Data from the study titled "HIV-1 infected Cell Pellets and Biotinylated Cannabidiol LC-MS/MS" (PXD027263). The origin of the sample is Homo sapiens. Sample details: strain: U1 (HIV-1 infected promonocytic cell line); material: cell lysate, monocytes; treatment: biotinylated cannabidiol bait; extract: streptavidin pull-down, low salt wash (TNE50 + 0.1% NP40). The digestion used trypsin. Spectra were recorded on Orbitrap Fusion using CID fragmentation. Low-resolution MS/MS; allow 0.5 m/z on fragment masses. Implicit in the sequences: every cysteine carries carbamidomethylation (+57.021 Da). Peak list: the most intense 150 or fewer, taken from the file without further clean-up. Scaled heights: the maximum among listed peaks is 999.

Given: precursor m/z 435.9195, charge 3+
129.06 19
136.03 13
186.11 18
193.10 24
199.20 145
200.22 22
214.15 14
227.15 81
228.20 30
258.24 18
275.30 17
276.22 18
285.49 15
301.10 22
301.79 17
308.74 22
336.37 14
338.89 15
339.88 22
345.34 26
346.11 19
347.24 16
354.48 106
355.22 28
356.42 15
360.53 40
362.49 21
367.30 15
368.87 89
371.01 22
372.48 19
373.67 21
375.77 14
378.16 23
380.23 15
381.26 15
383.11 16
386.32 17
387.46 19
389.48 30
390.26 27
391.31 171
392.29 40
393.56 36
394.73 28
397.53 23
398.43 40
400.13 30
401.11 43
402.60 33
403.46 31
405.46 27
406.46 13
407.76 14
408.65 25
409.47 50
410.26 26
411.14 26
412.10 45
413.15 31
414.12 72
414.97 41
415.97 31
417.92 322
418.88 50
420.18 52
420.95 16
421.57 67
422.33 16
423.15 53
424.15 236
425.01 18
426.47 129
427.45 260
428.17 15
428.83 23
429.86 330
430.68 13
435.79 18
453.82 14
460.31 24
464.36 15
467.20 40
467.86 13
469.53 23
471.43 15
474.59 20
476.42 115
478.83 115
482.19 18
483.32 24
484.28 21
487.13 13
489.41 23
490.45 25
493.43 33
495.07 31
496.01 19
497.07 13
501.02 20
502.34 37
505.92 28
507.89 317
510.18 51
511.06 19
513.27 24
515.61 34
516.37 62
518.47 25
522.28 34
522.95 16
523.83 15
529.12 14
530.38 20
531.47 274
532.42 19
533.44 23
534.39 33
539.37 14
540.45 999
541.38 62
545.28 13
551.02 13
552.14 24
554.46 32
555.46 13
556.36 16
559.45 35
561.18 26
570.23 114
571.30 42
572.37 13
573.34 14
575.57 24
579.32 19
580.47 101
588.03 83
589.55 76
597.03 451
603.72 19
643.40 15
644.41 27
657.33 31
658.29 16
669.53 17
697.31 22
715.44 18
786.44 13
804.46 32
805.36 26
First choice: ILKFPHSAHQK, 99%
Modifications: none
Chemical formula: C61H96N18O14
Theoretical neutral mass: 1304.7353 Da
Matched intensity: 39%
Backbone bonds with an ion: 8 of 10
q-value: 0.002
Source protein: Large ribosomal subunit protein eL14 (RPL14, P50914)
Residues: 61-71
Protein's organism: Homo sapiens
Measured neutral mass: 1304.737 Da
Peptide ends: one end was not made by the enzyme
Stretches of unproven order: A8-Q10
Fragment annotation: [(540.45, "y(9)++"), (597.03, "y(10)++"), (429.86, "precursor-H2O+++"), (531.47, "y(9)-H2O++"), (199.20, "a(2)+"), (476.42, "y(8)++"), (570.23, "y(5)+"), (354.48, "y(6)++"), (580.47, "b(10)++"), (368.87, "b(6)++"), (588.03, "y(10)-H2O++"), (227.15, "b(2)+"), (571.30, "y(5)+ M+1"), (502.34, "b(4)+"), (804.46, "y(7)+"), (355.22, "b(3)+"), (483.32, "y(4)+")]